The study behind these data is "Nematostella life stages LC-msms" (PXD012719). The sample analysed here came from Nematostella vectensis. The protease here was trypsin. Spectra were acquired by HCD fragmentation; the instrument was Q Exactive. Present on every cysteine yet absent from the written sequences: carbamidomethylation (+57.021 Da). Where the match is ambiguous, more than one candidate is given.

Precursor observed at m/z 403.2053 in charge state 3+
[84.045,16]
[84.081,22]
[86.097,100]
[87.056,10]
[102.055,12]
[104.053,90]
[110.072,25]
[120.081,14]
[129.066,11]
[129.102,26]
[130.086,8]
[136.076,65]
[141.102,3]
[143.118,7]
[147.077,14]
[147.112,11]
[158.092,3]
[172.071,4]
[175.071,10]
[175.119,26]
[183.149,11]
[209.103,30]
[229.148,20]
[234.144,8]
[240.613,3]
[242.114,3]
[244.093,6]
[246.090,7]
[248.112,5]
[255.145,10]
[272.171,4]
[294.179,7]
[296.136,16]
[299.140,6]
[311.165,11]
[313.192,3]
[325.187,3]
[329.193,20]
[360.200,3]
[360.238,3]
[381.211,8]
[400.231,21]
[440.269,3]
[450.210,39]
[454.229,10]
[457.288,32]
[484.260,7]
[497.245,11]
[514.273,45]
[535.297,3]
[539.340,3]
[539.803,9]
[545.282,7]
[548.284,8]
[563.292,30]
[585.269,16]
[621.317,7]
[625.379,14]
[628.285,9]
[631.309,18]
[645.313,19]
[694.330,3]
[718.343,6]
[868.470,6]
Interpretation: HASPGIMNAGPR
Conf.: very high
Modifications: none
Theoretical neutral mass: 1206.5928 Da
Error: +1.1 ppm
Cleavages seen: 9 of 11
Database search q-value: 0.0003
Neutral mass: 1206.594 Da
Explained peaks:
[84.045,16] "unknown"
[84.081,22] "unknown"
[86.097,100] "imm(L/I)"
[87.056,10] "imm(N)"
[102.055,12] "unknown"
[104.053,90] "imm(M)"
[110.072,25] "imm(H)"
[120.081,14] "unknown"
[129.066,11] "AG internal"
[129.102,26] "unknown"
[130.086,8] "unknown"
[136.076,65] "unknown"
[141.102,3] "unknown"
[143.118,7] "unknown"
[147.077,14] "unknown"
[147.112,11] "unknown"
[158.092,3] "y1-NH3"
[172.071,4] "unknown"
[175.071,10] "unknown"
[175.119,26] "y1"
[183.149,11] "unknown"
[209.103,30] "b2"
[229.148,20] "unknown"
[234.144,8] "unknown"
[240.613,3] "unknown"
[242.114,3] "SPG internal"
[244.093,6] "unknown"
[246.090,7] "MN internal"
[248.112,5] "unknown"
[255.145,10] "y2-NH3"
[272.171,4] "y2"
[294.179,7] "unknown"
[296.136,16] "b3"
[299.140,6] "unknown"
[311.165,11] "unknown"
[313.192,3] "unknown"
[325.187,3] "unknown"
[329.193,20] "y3"
[360.200,3] "unknown"
[360.238,3] "unknown"
[381.211,8] "unknown"
[400.231,21] "y4"
[440.269,3] "unknown"
[450.210,39] "b5"
[454.229,10] "unknown"
[457.288,32] "unknown"
[484.260,7] "unknown"
[497.245,11] "y5-NH3"
[514.273,45] "y5"
[535.297,3] "a6"
[539.340,3] "unknown"
[539.803,9] "unknown"
[545.282,7] "b6-H2O"
[548.284,8] "unknown"
[563.292,30] "b6"
[585.269,16] "unknown"
[621.317,7] "unknown"
[625.379,14] "unknown"
[628.285,9] "y6-NH3"
[631.309,18] "unknown"
[645.313,19] "y6"
[694.330,3] "b7"
[718.343,6] "unknown"
[868.470,6] "unknown"